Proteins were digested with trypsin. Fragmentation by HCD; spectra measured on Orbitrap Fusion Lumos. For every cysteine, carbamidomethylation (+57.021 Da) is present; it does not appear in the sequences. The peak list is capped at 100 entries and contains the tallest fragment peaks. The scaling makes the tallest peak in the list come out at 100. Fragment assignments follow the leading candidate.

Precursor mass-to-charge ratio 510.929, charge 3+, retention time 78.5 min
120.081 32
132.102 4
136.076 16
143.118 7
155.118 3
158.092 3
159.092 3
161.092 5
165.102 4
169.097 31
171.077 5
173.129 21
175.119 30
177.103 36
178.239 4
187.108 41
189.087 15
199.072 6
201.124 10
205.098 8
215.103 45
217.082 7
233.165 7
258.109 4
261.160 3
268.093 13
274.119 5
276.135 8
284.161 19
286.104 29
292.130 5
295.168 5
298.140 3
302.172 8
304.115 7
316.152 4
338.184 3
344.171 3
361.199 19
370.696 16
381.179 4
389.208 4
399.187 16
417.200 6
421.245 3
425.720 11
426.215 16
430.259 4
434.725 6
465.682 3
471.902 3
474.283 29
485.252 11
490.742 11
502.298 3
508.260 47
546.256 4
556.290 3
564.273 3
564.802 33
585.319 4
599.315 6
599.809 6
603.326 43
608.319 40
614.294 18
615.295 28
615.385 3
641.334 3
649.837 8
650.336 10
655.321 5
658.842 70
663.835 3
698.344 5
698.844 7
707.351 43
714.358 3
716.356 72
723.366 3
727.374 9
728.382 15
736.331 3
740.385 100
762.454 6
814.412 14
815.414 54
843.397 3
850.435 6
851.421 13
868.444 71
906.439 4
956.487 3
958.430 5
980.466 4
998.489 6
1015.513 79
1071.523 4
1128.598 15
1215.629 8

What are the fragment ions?
175.119 (y1) | 361.199 (y2) | 474.283 (y3) | 603.326 (y4) | 740.385 (y5) | 370.696 (y5^2) | 868.444 (y6) | 434.725 (y6^2) | 1015.513 (y7) | 508.260 (y7^2) | 1128.598 (y8) | 564.802 (y8^2) | 1215.629 (y9) | 608.319 (y9^2) | 658.842 (y10^2) | 716.356 (y11^2) | 215.103 (b2) | 316.152 (b3) | 158.092 (y1-NH3) | 344.171 (y2-NH3) | 585.319 (y4-H2O) | 850.435 (y6-H2O) | 851.421 (y6-NH3) | 425.720 (y6-H2O^2) | 426.215 (y6-NH3^2) | 998.489 (y7-NH3) | 556.290 (y8-NH3^2) | 599.315 (y9-H2O^2) | 599.809 (y9-NH3^2) | 649.837 (y10-H2O^2) | 707.351 (y11-H2O^2) | 298.140 (b3-H2O) | 187.108 (a2) | 161.092 (internal TS-CO) | 171.077 (internal TS-H2O) | 173.129 (internal SL-CO) | 189.087 (internal TS) | 199.072 (internal DT-H2O) | 201.124 (internal SL) | 217.082 (internal DT) | 233.165 (internal LF-CO) | 261.160 (internal LF) | 276.135 (internal FQ) | 284.161 (internal TSL-H2O) | 286.104 (internal DTS-H2O) | 302.172 (internal TSL) | 304.115 (internal DTS) | 417.200 (internal DTSL) | 120.081 (immonium F) | 159.092 (immonium W) | 650.336 (y10-H2O^2 13C)

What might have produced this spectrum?
VDTSLFQHELWR (very strong)
Likely co-fragmented peptide: GFSLEFYR/2 at m/z 509.75, with 205.098 (b2) | 292.130 (b3) | 338.184 (y2) | 485.252 (y3) | 614.294 (y4) | 727.374 (y5) | 814.412 (y6)